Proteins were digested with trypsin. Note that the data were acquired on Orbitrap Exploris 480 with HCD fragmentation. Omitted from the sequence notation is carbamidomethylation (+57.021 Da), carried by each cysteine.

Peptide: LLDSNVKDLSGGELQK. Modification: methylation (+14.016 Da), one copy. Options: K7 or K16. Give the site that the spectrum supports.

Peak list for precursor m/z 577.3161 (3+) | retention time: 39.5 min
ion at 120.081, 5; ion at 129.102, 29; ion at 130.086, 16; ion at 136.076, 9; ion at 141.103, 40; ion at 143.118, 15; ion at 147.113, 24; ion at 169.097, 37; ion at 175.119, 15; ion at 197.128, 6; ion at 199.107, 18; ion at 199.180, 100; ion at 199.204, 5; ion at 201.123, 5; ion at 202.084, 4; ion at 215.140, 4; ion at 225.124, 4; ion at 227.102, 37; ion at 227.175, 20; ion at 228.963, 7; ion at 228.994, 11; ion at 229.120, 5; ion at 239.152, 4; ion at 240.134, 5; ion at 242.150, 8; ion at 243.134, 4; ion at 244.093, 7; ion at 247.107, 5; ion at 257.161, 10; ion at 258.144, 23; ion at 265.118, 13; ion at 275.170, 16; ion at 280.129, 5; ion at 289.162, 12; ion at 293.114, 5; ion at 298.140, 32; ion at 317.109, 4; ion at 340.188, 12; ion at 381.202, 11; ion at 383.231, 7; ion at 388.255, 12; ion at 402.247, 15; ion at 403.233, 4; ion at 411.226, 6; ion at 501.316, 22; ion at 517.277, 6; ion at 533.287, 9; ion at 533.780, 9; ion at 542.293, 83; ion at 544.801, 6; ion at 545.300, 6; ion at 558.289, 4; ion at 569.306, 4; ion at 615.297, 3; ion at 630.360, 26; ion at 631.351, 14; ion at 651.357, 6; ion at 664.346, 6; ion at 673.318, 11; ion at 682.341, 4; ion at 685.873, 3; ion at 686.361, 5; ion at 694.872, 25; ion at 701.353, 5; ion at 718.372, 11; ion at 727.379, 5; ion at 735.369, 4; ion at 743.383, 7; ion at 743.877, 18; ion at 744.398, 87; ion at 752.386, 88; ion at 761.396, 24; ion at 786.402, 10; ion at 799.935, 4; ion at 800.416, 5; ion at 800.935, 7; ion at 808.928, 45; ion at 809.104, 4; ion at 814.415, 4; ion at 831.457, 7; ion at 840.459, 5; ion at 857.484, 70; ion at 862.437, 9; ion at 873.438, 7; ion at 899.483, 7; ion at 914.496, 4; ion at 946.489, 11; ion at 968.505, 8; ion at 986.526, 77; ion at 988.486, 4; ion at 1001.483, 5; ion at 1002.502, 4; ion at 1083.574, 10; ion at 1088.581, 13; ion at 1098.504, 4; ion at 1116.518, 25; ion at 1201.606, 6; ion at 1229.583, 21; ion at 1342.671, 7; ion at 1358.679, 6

The modification is assigned to K7: LLDSNVK(+14.02)DLSGGELQK. y1 at 147.113, y2 at 275.170 and y3 at 388.255 will fit K7 but will not fit K16.

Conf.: high, 85%
Matched peaks:
mz,ion
147.113,y1
275.170,y2
388.255,y3
718.372,y7
831.457,y8
946.489,y9
544.801,y10^2+
651.357,y12^2+
694.872,y13^2+
752.386,y14^2+
808.928,y15^2+
227.175,b2
899.483,b8
129.102,y1-H2O
130.086,y1-NH3
257.161,y2-H2O
258.144,y2-NH3
701.353,y7-NH3
685.873,y13-H2O^2+
686.361,y13-NH3^2+
743.383,y14-H2O^2+
743.877,y14-NH3^2+
800.416,y15-NH3^2+
411.226,b4-H2O
199.180,a2
202.084,internal-SGG
244.093,internal-GGE
317.109,internal-DSN
545.300,y10^2+ M+1